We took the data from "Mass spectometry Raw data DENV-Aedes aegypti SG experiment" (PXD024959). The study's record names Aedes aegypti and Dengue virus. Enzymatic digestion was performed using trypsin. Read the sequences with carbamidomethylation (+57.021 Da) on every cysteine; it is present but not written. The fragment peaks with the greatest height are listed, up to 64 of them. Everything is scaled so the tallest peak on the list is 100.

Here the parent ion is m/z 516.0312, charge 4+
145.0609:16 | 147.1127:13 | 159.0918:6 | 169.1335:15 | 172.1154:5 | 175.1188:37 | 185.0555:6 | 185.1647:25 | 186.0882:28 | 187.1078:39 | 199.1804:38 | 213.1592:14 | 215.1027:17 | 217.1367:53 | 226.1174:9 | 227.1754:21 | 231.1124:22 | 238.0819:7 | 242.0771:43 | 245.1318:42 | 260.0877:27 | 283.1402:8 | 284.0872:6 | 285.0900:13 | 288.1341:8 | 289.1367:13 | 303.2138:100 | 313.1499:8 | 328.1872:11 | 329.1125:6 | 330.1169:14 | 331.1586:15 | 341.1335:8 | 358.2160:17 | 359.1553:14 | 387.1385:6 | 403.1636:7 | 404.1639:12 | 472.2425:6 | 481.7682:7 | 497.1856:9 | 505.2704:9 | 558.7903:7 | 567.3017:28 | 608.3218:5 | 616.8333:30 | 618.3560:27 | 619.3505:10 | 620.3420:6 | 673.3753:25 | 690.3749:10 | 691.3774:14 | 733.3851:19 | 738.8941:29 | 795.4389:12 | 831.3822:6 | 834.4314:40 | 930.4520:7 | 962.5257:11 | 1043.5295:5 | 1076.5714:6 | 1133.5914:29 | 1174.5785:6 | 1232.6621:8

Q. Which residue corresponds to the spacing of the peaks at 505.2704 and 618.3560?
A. For a gap of 113.0856, the match is leucine or isoleucine (L/I), with residue mass 113.0841.

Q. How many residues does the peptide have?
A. Its length is 19 residues.

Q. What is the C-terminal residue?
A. Arginine (R).

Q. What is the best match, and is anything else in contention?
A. GSDVIIMLVGNKTDLSDKR - very high

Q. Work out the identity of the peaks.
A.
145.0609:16 b2 | 147.1127:13 ? | 159.0918:6 ? | 169.1335:15 ? | 172.1154:5 ? | 175.1188:37 y1 | 185.0555:6 ? | 185.1647:25 internal VI-CO | 186.0882:28 ? | 187.1078:39 internal DV-CO | 199.1804:38 internal II-CO | 213.1592:14 internal VI | 215.1027:17 internal DV | 217.1367:53 ? | 226.1174:9 ? | 227.1754:21 internal II | 231.1124:22 ? | 238.0819:7 ? | 242.0771:43 b3-H2O | 245.1318:42 y6 3+ | 260.0877:27 b3 | 283.1402:8 ? | 284.0872:6 ? | 285.0900:13 ? | 288.1341:8 ? | 289.1367:13 ? | 303.2138:100 y2 | 313.1499:8 ? | 328.1872:11 internal DVI | 329.1125:6 ? | 330.1169:14 ? | 331.1586:15 a4 | 341.1335:8 ? | 358.2160:17 internal IIM | 359.1553:14 b4 | 387.1385:6 ? | 403.1636:7 ? | 404.1639:12 ? | 472.2425:6 b5 | 481.7682:7 y8 2+ | 497.1856:9 ? | 505.2704:9 y4 | 558.7903:7 y10-NH3 2+ | 567.3017:28 y10 2+ | 608.3218:5 y11-NH3 2+ | 616.8333:30 y11 2+ | 618.3560:27 y5 | 619.3505:10 ? | 620.3420:6 ? | 673.3753:25 y12 2+ | 690.3749:10 ? | 691.3774:14 ? | 733.3851:19 y6 | 738.8941:29 y13 2+ | 795.4389:12 y14 2+ | 831.3822:6 ? | 834.4314:40 y7 | 930.4520:7 ? | 962.5257:11 y8 | 1043.5295:5 ? | 1076.5714:6 y9 | 1133.5914:29 y10 | 1174.5785:6 ? | 1232.6621:8 y11

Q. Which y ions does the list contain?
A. y1, y2, y4, y5, y6, y7, y8, y9, y10, y11, y12, y13 and y14.

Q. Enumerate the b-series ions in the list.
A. b2, b3, b4 and b5.

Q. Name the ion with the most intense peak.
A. m/z 303.2138, ion y2, the last 2 residues (KR), charge 1+.

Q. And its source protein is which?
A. AAEL006091-PB (AaeL_AAEL006091, A0A1S4FCL8, Aedes aegypti), residues 116 to 134; number of other genes with the same peptide: 1.